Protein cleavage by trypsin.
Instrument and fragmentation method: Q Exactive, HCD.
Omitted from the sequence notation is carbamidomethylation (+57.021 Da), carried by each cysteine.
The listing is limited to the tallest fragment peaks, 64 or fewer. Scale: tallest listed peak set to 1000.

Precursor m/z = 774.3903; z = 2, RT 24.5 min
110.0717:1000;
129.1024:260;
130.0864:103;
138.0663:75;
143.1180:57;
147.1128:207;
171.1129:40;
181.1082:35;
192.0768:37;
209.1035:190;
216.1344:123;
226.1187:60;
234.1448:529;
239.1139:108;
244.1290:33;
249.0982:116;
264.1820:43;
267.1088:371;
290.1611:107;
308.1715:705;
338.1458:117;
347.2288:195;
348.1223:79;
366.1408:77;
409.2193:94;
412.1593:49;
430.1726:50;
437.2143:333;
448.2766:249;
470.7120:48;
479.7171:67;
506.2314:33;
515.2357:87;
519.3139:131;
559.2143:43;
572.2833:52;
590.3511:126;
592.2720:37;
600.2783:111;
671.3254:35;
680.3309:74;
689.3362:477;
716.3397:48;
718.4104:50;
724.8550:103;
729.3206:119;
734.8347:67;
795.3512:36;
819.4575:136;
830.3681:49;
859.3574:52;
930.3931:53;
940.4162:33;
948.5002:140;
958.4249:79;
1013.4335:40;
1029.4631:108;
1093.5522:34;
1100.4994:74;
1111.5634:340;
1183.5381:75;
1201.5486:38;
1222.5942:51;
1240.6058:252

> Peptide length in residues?
The peptide has 14 residues.

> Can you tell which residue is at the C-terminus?
Lysine, written K.

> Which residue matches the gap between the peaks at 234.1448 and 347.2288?
Between the peaks lies a gap of 113.0840, matching leucine or isoleucine (L/I), for which the residue mass is 113.0841.

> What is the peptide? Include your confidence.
{"VAHEYETQAATLSK": "99%"}

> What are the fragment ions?
110.0717 is immonium H, 129.1024 is y1-H2O+, 130.0864 is y1-NH3+, 143.1180 is a2+, 147.1128 is y1+, 171.1129 is b2+, 181.1082 is int(AH-CO), 209.1035 is int(AH), 216.1344 is y2-H2O+, 226.1187 is int(AAT-H2O), 234.1448 is y2+, 239.1139 is int(HE-CO), 244.1290 is int(AAT), 249.0982 is int(HE-H2O), 267.1088 is int(HE), 290.1611 is b3-H2O+, 308.1715 is b3+, 338.1458 is int(AHE), 347.2288 is y3+, 409.2193 is a4+, 412.1593 is int(HEY-H2O), 430.1726 is int(HEY), 437.2143 is b4+, 448.2766 is y4+, 470.7120 is b8-H2O++, 479.7171 is b8++, 506.2314 is b9-H2O++, 515.2357 is b9++, 519.3139 is y5+, 559.2143 is int(HEYE), 572.2833 is a5+, 590.3511 is y6+, 592.2720 is b11-H2O++, 600.2783 is b5+, 680.3309 is y12-H2O++, 689.3362 is y12++, 716.3397 is y13-NH3++, 718.4104 is y7+, 724.8550 is y13++, 729.3206 is b6+, 819.4575 is y8+, 830.3681 is b7+, 940.4162 is b8-H2O+, 948.5002 is y9+, 958.4249 is b8+, 1029.4631 is b9+, 1093.5522 is y10-H2O+, 1100.4994 is b10+, 1111.5634 is y10+, 1183.5381 is b11-H2O+, 1201.5486 is b11+, 1222.5942 is y11-H2O+, 1240.6058 is y11+

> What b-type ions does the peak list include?
b2, b3, b4, b5, b6, b7, b8, b9, b10 and b11.

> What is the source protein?
Uncharacterized protein (BOX15_Mlig010720g2, A0A267EM05), residues 233 to 246 (shared; other genes: 3).

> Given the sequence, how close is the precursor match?
Referenced to the computed m/z of 774.3886, the error is +2.1 ppm.

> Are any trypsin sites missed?
The peptide contains none.